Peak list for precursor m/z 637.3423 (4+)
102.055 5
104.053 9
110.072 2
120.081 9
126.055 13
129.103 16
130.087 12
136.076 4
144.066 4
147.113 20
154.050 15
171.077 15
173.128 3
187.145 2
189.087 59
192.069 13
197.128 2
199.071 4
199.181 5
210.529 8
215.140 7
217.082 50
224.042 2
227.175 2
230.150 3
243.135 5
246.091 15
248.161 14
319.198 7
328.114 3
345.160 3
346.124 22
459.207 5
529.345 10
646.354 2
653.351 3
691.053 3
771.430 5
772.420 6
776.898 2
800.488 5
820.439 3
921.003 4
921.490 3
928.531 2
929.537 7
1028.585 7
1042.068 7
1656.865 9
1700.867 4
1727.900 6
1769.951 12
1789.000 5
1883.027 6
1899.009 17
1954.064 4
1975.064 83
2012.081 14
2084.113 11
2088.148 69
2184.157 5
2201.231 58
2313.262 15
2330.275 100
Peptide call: SEELIGEVLREFNREDVVIATK
ID confidence: 90%
Theoretical neutral mass: 2545.3388 Da; Error: +0.5 ppm; Share of listed intensity explained: 69%; Backbone bonds with an ion: 10 of 21; From protein: Aldo-keto reductase IolS (iolS, P46336); Protein positions: 63-84; Organism: Bacillus subtilis; Observed mass: 2545.340 Da; Stretches of unproven order: G6-E7, V8-E11, F12-I19
Explained peaks: y1 147.11 | y2 248.16 | y3 319.20 | y11(2+) 646.35 | y15 1789.00 | y17 1975.06 | y18 2088.15 | y19 2201.23 | y20 2330.28 | y21(3+) 820.44 | b2 217.08 | b3 346.12 | b4 459.21 | y1-H2O 129.10 | y1-NH3 130.09 | y2-H2O 230.15 | y20-NH3 2313.26 | b2-H2O 199.07 | b3-H2O 328.11 | a2 189.09 | LI-CO internal 199.18 | EL-CO internal 215.14 | LI internal 227.18 | EL internal 243.14 | Imm-E 102.06 | Imm-F 120.08

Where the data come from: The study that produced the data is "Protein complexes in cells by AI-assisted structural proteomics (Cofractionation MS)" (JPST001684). The sample was sourced from Bacillus subtilis subsp. subtilis str. 168. Recorded for this sample: strain: 168. The proteins had been digested by trypsin. Acquired on Q Exactive.